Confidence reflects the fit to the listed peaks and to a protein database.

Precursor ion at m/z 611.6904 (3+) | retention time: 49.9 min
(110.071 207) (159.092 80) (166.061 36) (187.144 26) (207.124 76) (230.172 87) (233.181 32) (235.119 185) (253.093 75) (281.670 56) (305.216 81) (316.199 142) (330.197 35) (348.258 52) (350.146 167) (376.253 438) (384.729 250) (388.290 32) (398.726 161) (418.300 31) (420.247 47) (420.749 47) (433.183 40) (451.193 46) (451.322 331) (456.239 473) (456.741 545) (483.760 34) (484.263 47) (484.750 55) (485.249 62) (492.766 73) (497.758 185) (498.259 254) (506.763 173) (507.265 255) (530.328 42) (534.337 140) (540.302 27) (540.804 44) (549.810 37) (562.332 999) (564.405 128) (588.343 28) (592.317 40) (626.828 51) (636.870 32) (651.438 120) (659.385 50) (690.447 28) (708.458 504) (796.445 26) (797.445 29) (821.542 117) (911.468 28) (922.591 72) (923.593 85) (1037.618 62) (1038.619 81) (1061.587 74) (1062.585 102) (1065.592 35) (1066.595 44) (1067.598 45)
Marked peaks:
110.071: imm(H)
159.092: imm(W)
207.124: internal-PH-CO
235.119: internal-PH
253.093: internal-HD
305.216: tag ion
348.258: a1
350.146: internal-PHD
376.253: b1
398.726: b4 2+
451.193: internal-PHDT
451.322: y1
456.239: b5 2+
456.741: b5 2+ isotope
497.758: b6-H2O 2+
506.763: b6 2+
534.337: a2
562.332: b2
564.405: y2
651.438: y3
659.385: b3
690.447: y4-H2O
708.458: y4
796.445: b4
821.542: y5
911.468: b5
922.591: y6
1037.618: y7
Assignment: [+304.2071]-AWPHDTIGSLK[+304.2071] [99%]
Monoisotopic mass: 1832.0442 Da
Error: +2.8 ppm

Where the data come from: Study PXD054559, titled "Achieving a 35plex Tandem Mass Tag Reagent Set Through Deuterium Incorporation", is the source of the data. In terms of species, the sample is from Homo sapiens. Conditions of this sample: material: cells. Protease: trypsin. The experiment used HCD for fragmentation.